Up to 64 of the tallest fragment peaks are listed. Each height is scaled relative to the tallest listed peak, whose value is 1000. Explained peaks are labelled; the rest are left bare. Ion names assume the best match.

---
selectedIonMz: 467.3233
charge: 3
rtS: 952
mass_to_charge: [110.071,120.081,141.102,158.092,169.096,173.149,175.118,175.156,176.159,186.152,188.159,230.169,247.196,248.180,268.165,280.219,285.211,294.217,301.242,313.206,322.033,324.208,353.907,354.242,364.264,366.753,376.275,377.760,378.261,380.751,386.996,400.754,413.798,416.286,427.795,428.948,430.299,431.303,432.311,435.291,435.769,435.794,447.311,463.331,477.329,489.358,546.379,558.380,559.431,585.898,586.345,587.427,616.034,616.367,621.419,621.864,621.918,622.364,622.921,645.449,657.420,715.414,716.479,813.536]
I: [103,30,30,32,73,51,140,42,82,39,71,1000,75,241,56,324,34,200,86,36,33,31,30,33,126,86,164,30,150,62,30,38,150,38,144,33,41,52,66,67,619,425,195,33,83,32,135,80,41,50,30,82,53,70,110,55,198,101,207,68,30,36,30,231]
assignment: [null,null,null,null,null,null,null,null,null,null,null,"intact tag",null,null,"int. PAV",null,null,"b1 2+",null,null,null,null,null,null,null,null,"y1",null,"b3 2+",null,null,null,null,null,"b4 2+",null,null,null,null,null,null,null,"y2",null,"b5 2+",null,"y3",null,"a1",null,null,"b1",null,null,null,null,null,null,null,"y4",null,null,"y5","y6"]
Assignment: [TMT6plex]-K[TMT6plex]PAVVAK[TMT6plex] (99%)
Molecular formula: C57[13C]12H121N12[15N]3O14 | Calculated monoisotopic mass: 1398.9531 Da | Mass error: -3.6 ppm | Explained intensity: 36% | Backbone bonds with an ion: 6 of 6 | Observed mass: 1398.948 Da

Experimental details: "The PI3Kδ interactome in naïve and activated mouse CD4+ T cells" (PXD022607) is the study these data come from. Sample origin: Mus musculus. Experimental condition: material: CD4+ T cell blasts; extract: streptavidin affinity purification; mixed: p110δ-AviTag vs control pull-down, unstimulated vs TCR-stimulated. The peptides come from proteins digested with trypsin. Acquisition details: instrument Q Exactive Plus, fragmentation HCD.